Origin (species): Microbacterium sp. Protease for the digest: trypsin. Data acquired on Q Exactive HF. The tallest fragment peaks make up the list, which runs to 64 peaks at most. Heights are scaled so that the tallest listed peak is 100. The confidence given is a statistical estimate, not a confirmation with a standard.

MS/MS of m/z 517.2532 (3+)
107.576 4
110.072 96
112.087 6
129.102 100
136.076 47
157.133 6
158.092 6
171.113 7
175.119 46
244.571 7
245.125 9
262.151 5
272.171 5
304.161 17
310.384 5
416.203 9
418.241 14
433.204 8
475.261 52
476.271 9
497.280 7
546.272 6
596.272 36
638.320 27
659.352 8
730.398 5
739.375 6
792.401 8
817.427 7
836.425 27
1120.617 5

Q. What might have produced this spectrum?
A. M(ox)RLELASHYEER, 99%

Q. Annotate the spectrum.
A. 110.072 is Imm-H, 136.076 is Imm-Y, 175.119 is y1+, 596.272 is y4+, 304.161 is y2+, 659.352 is b5+, 433.204 is y3+, 817.427 is b7+, 112.087 is Imm-R-NH3, 546.272 is b4+, 158.092 is y1-NH3+, 730.398 is b6+

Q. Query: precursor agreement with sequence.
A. A theoretical m/z of 517.2524 puts the error at +1.5 ppm.

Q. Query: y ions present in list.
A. y1, y2, y3 and y4.

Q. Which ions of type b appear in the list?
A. b4, b5, b6 and b7.

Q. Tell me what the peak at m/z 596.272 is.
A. The signal at m/z 596.272 corresponds to y4+, namely the last 4 residues (YEER), charge 1+.